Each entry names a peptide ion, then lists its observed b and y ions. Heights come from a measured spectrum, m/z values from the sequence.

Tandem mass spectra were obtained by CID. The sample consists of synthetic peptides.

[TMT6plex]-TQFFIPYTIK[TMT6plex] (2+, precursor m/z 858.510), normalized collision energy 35
[331.218 0.07] <b(1)>,
[376.276 0.34] <y(1)>,
[459.276 0.18] <b(2)>,
[489.360 0.16] <y(2)>,
[590.407 0.14] <y(3)>,
[606.345 0.24] <b(3)>,
[629.376 0.02] <y(8)²⁺>,
[693.405 0.03] <y(9)²⁺>,
[753.413 1.00] <b(4)>,
[850.524 0.64] <y(5)>,
[866.497 0.28] <b(5)>,
[963.608 0.18] <y(6)>,
[1110.676 0.12] <y(7)>,
[1126.613 0.07] <b(7)>,
[1227.661 0.05] <b(8)>,
[1257.745 0.09] <y(8)>,
[1340.745 0.03] <b(9)>,
[1385.803 0.05] <y(9)>

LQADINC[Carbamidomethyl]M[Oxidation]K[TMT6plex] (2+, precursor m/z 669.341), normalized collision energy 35
[242.150 0.16] <b(2)>,
[313.187 0.12] <b(3)>,
[376.276 0.40] <y(1)>,
[399.196 0.12] <y(4)²⁺>,
[428.214 0.16] <b(4)>,
[455.738 0.09] <y(5)²⁺>,
[513.252 0.14] <y(6)²⁺>,
[523.311 0.35] <y(2)>,
[541.298 0.30] <b(5)>,
[548.770 0.53] <y(7)²⁺>,
[612.799 0.19] <y(8)²⁺>,
[655.341 0.16] <b(6)>,
[683.342 0.40] <y(3)>,
[797.385 1.00] <y(4)>,
[815.372 0.09] <b(7)>,
[910.469 0.30] <y(5)>,
[962.407 0.09] <b(8)>,
[1025.496 0.30] <y(6)>,
[1096.533 0.51] <y(7)>

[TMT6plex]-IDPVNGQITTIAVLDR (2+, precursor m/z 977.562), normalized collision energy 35
[343.254 0.07] <b(1)>,
[403.230 0.02] <y(3)>,
[458.281 0.74] <b(2)>,
[502.298 0.02] <y(4)>,
[555.334 0.02] <b(3)>,
[573.336 0.05] <y(5)>,
[654.402 0.05] <b(4)>,
[686.420 0.03] <y(6)>,
[748.925 0.02] <y(14)²⁺>,
[768.445 0.06] <b(5)>,
[787.467 0.03] <y(7)>,
[806.439 0.02] <y(15)²⁺>,
[825.467 0.03] <b(6)>,
[888.515 0.08] <y(8)>,
[953.525 0.06] <b(7)>,
[1001.599 0.04] <y(9)>,
[1066.609 0.05] <b(8)>,
[1129.658 0.02] <y(10)>,
[1167.657 0.02] <b(9)>,
[1186.679 0.09] <y(11)>,
[1268.705 0.02] <b(10)>,
[1300.722 0.09] <y(12)>,
[1381.789 0.04] <b(11)>,
[1399.790 0.02] <y(13)>,
[1452.826 0.05] <b(12)>,
[1496.843 1.00] <y(14)>,
[1551.894 0.04] <b(13)>,
[1611.870 0.14] <y(15)>,
[1664.978 0.01] <b(14)>,
[1780.005 0.16] <b(15)>

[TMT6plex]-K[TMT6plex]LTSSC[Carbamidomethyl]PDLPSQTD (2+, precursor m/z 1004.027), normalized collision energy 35
[363.151 0.02] <y(3)>,
[547.236 0.34] <y(5)>,
[587.428 0.05] <b(1)>,
[616.857 0.01] <b(7)²⁺>,
[660.320 0.24] <y(6)>,
[674.371 0.76] <b(8)²⁺>,
[700.512 0.05] <b(2)>,
[730.913 0.40] <b(9)²⁺>,
[775.347 0.01] <y(7)>,
[779.439 0.13] <b(10)²⁺>,
[801.560 0.06] <b(3)>,
[822.955 0.08] <b(11)²⁺>,
[872.400 0.22] <y(8)>,
[886.984 0.29] <b(12)²⁺>,
[888.592 0.11] <b(4)>,
[937.508 0.32] <b(13)²⁺>,
[975.624 0.09] <b(5)>,
[1032.430 0.02] <y(9)>,
[1119.462 0.01] <y(10)>,
[1135.655 0.25] <b(6)>,
[1206.494 0.02] <y(11)>,
[1307.542 0.01] <y(12)>,
[1347.734 0.58] <b(8)>,
[1420.626 0.01] <y(13)>,
[1460.818 1.00] <b(9)>,
[1644.903 0.02] <b(11)>

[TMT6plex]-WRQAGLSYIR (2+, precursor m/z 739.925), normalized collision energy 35
[288.203 0.08] <y(2)>,
[414.738 0.04] <b(5)²⁺>,
[416.250 0.14] <b(1)>,
[451.266 0.09] <y(3)>,
[471.280 0.05] <b(6)²⁺>,
[514.796 0.18] <b(7)²⁺>,
[532.304 0.14] <y(9)²⁺>,
[538.298 0.12] <y(4)>,
[572.351 0.28] <b(2)>,
[596.327 0.81] <b(8)²⁺>,
[651.382 0.09] <y(5)>,
[652.869 0.69] <b(9)²⁺>,
[700.409 0.28] <b(3)>,
[708.404 1.00] <y(6)>,
[771.446 0.05] <b(4)>,
[779.441 0.23] <y(7)>,
[828.468 0.04] <b(5)>,
[907.500 0.51] <y(8)>,
[941.552 0.12] <b(6)>,
[1028.584 0.14] <b(7)>,
[1063.601 0.03] <y(9)>,
[1191.647 0.28] <b(8)>,
[1304.731 0.69] <b(9)>

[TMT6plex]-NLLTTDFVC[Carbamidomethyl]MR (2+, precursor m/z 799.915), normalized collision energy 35
[344.213 0.20] <b(1)>,
[414.181 0.03] <y(6)²⁺>,
[457.297 0.25] <b(2)>,
[464.704 0.05] <y(7)²⁺>,
[466.190 0.03] <y(3)>,
[565.258 0.05] <y(4)>,
[570.381 0.47] <b(3)>,
[571.770 0.08] <y(9)²⁺>,
[628.312 0.03] <y(10)²⁺>,
[671.429 0.85] <b(4)>,
[712.327 1.00] <y(5)>,
[772.477 0.53] <b(5)>,
[827.354 0.08] <y(6)>,
[887.504 0.83] <b(6)>,
[928.402 0.37] <y(7)>,
[1029.449 0.32] <y(8)>,
[1034.572 0.14] <b(7)>,
[1133.640 0.19] <b(8)>,
[1142.533 0.31] <y(9)>,
[1255.617 0.17] <y(10)>,
[1293.671 0.05] <b(9)>,
[1424.712 0.10] <b(10)>

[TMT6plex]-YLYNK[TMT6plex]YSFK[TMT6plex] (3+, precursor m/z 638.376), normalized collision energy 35
[188.642 0.02] <y(1)²⁺>,
[376.276 0.28] <y(1)>,
[393.234 0.32] <b(1)>,
[506.318 0.27] <b(2)>,
[523.344 0.18] <y(2)>,
[565.852 0.22] <y(5)²⁺>,
[570.845 0.53] <b(5)²⁺>,
[610.376 0.57] <y(3)>,
[622.874 0.42] <y(6)²⁺>,
[652.376 0.30] <b(6)²⁺>,
[669.381 0.09] <b(3)>,
[695.892 0.29] <b(7)²⁺>,
[704.405 0.65] <y(7)²⁺>,
[760.948 1.00] <y(8)²⁺>,
[769.426 0.13] <b(8)²⁺>,
[773.440 0.27] <y(4)>,
[783.424 0.12] <b(4)>,
[1244.740 0.01] <y(6)>,
[1303.745 0.02] <b(6)>